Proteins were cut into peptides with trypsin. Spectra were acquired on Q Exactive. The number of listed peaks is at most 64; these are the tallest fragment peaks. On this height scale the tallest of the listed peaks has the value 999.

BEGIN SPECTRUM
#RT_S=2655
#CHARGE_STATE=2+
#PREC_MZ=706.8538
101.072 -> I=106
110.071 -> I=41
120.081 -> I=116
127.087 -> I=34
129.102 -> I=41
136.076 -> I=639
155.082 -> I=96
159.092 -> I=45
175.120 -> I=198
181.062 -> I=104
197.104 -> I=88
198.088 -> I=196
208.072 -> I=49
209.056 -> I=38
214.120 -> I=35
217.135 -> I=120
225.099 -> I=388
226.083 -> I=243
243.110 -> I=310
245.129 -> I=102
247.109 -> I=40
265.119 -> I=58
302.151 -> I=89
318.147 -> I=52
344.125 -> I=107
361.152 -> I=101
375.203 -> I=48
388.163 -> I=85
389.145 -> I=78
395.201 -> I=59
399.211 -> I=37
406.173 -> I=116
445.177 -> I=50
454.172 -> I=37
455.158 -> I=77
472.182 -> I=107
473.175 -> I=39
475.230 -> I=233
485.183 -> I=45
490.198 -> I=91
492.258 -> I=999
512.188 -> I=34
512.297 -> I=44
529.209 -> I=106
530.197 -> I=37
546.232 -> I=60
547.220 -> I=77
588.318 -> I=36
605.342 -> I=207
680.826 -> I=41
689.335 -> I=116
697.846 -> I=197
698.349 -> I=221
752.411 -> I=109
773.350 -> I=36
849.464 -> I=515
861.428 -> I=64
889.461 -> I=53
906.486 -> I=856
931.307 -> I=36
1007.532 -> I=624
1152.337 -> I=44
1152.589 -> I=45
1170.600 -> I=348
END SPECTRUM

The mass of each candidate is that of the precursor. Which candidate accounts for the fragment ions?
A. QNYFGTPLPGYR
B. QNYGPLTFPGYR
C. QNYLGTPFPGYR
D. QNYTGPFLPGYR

D
Ion types: b and y; matched: 8 for A, 7 for B, 7 for C and 11 for D.

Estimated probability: 0.99
Labelled peaks:
y1	175.120
y3	395.201
y4	492.258
y5	605.342
y6	752.411
y7	849.464
y8	906.486
y9	1007.532
y10	1170.600
b2	243.110
b3	406.173
y4-NH3	475.230
y5-NH3	588.318
y8-NH3	889.461
y10-H2O	1152.589
b2-H2O	225.099
b2-NH3	226.083
b3-H2O	388.163
b3-NH3	389.145
b4-NH3	490.198
b5-H2O	546.232
b5-NH3	547.220
a1	101.072
precursor-H2O^2+	697.846
internal GP-CO	127.087
internal GP	155.082
internal PF-CO	217.135
internal PF	245.129
internal YT-H2O	247.109
internal YT	265.119
internal GPF	302.151
internal PGY	318.147
immonium F	120.081
immonium Y	136.076
precursor-H2O^2+ iso1	698.349